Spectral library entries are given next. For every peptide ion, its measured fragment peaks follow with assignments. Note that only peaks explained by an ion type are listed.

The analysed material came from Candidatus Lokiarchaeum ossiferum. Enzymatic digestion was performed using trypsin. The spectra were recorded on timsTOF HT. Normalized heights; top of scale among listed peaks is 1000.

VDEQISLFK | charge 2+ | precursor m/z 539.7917
'294.18','77' (y2)
'344.14','39' (b3)
'373.13','71' (internal-DEQ)
'423.74','58' (y7-H2O++)
'455.17','35' (b4-NH3)
'472.21','55' (b4)
'477.27','39' (y4-NH3)
'494.29','570' (y4)
'607.38','410' (y5)
'718.41','46' (y6-NH3)
'735.44','620' (y6)
'846.47','180' (y7-H2O)
'847.44','54' (y7-NH3)
'864.48','1000' (y7)
'961.50','176' (y8-H2O)
'962.48','112' (y8-NH3)
'979.51','934' (y8)
Reliability: confident, 99%

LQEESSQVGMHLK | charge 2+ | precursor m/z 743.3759
'214.15','67' (a2)
'225.12','135' (b2-NH3)
'242.15','114' (b2)
'354.16','62' (b3-NH3)
'371.20','71' (b3)
'397.26','209' (y3)
'441.73','47' (y8-NH3++)
'500.23','135' (b4)
'585.32','355' (y5)
'614.28','46' (y11-NH3++)
'622.81','86' (y11++)
'623.31','101' (y11++ isotope)
'677.82','519' (y12-H2O++)
'684.38','362' (y6)
'686.83','135' (y12++)
'687.33','153' (y12++ isotope)
'734.36','93' (prec-H2O++)
'784.36','71' (b7-H2O)
'795.41','71' (y7-NH3)
'812.44','174' (y7)
'899.47','273' (y8)
'901.43','52' (b8)
'986.51','551' (y9)
'1115.56','401' (y10)
'1226.58','59' (y11-H2O)
'1227.58','95' (y11-NH3)
'1244.60','1000' (y11)
Reliability: confident, 99%

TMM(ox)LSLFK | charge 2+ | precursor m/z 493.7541
'205.10','91' (a2)
'295.19','44' (y5-H2O++)
'316.13','115' (b3-CH4SO)
'380.13','62' (b3)
'407.26','103' (y3)
'443.23','131' (y7++)
'461.75','64' (prec-CH4SO++)
'589.37','49' (y5-H2O)
'607.38','633' (y5)
'675.32','53' (b6-H2O)
'690.42','225' (y6-CH4SO)
'754.42','1000' (y6)
'885.45','278' (y7)
Reliability: fairly confident, 85%
Lower-ranked matches: TM(ox)MLSLFK (doubtful, 5%)

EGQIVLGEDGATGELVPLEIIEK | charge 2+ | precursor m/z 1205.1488
'389.23','73' (y3)
'428.21','141' (b4)
'502.33','132' (y4)
'527.29','96' (b5)
'622.36','81' (b6-H2O)
'631.37','269' (y5)
'640.38','145' (b6)
'841.50','1000' (y7)
'940.56','65' (y8)
'941.46','173' (b9)
'998.48','116' (b10)
'1052.50','73' (b11-NH3)
'1053.66','137' (y9)
'1069.50','135' (b11)
'1196.13','151' (prec-H2O++)
'1196.65','142' (prec-NH3++)
'1356.62','95' (b14)
'1469.70','90' (b15)
'1568.80','92' (b16)
Reliability: confident, 99%